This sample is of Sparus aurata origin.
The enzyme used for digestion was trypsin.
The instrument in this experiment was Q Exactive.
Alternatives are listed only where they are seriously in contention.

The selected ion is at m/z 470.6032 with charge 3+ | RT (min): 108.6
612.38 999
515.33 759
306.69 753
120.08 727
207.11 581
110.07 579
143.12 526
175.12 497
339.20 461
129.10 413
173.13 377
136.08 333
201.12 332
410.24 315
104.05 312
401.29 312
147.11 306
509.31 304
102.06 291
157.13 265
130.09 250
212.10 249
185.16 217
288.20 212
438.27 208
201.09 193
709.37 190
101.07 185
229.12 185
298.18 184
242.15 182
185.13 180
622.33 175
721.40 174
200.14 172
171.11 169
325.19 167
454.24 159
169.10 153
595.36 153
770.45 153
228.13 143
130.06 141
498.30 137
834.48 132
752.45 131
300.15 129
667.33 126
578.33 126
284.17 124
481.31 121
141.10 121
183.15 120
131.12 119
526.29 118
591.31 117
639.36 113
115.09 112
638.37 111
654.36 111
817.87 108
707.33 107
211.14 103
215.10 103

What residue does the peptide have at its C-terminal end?
Arginine, written R.

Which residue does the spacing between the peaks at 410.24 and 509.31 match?
They sit 99.07 apart, and that matches valine (V) (residue mass 99.07).

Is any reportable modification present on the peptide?
No modifications to list.

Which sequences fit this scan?
APLQVMSAPNLLR
Est. probability: 0.99

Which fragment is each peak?
175.12: y1
288.20: y2
401.29: y3
515.33: y4
612.38: y5
306.69: y5²⁺
770.45: y7
169.10: b2
410.24: b4
509.31: b5
498.30: y4-NH3
595.36: y5-NH3
298.18: y5-NH3²⁺
709.37: b7-H2O
141.10: a2
481.31: a5
325.19: int(PNL)
339.20: int(PLQ)
438.27: int(PLQV)
101.07: Q immonium
104.05: M immonium

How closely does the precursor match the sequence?
Expected m/z 470.6026; deviation +1.2 ppm.

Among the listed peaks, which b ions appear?
b2, b4 and b5.